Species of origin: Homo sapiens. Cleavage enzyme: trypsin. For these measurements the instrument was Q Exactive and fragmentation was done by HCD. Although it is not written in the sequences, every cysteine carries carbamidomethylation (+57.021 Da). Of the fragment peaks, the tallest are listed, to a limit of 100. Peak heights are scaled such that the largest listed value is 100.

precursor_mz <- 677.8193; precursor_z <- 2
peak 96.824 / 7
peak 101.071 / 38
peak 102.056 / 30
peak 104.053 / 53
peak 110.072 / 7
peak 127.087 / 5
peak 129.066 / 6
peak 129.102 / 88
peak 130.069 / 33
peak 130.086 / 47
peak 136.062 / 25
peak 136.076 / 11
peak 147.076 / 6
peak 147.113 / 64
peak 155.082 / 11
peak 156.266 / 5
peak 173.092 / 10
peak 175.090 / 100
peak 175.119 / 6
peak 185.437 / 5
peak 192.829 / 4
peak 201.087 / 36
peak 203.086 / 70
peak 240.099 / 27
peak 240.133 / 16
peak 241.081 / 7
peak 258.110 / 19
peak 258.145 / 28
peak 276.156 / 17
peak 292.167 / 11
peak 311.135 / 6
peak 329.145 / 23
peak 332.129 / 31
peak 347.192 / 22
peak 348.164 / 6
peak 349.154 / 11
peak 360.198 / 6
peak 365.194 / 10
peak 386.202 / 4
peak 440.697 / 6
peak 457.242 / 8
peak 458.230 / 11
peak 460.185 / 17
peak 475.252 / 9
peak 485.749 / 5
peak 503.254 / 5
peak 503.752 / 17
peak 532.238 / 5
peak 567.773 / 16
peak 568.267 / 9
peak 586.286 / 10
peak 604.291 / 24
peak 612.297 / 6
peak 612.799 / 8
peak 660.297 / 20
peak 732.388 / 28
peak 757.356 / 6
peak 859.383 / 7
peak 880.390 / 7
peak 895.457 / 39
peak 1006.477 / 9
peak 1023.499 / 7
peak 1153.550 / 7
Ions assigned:
- 147.113: y_1 +K
- 276.156: y_2 +E
- 347.192: y_3 +A
- 475.252: y_4 +Q
- 604.291: y_5 +E
- 732.388: y_6 +K
- 895.457: y_7 +Y
- 1023.499: y_8 +Q
- 612.297: y_10²⁺ +AE
- 203.086: b_2 +MA
- 332.129: b_3 +E
- 460.185: b_4 +Q
- 880.390: b_7 +YKE
- 440.697: b_7²⁺
- 129.102: y_1-H2O
- 130.086: y_1-NH3
- 258.145: y_2-H2O
- 457.242: y_4-H2O
- 458.230: y_4-NH3
- 586.286: y_5-H2O
- 1006.477: y_8-NH3
- 503.254: y_8-H2O²⁺
- 503.752: y_8-NH3²⁺
- 567.773: y_9-H2O²⁺
- 568.267: y_9-NH3²⁺
- 175.090: a_2
- 173.092: internal AE-CO
- 201.087: internal AE
- 240.099: internal EQ-H2O
- 258.110: internal EQ
- 292.167: internal YK
- 311.135: internal AEQ-H2O
- 329.145: internal AEQ
- 386.202: internal KEQ
- 101.071: Imm-Q
- 102.056: Imm-E
- 104.053: Imm-M
- 136.076: Imm-Y
- 612.799: y_10²⁺ isotope
Candidates:
1. MAEQYKEQAEK | confident, 99%
PTMs: none
Elemental formula: C57H91N15O21S
Precursor error: +0.4 ppm
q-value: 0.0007
Precursor neutral mass: 1353.624 Da
Order taken from the database: none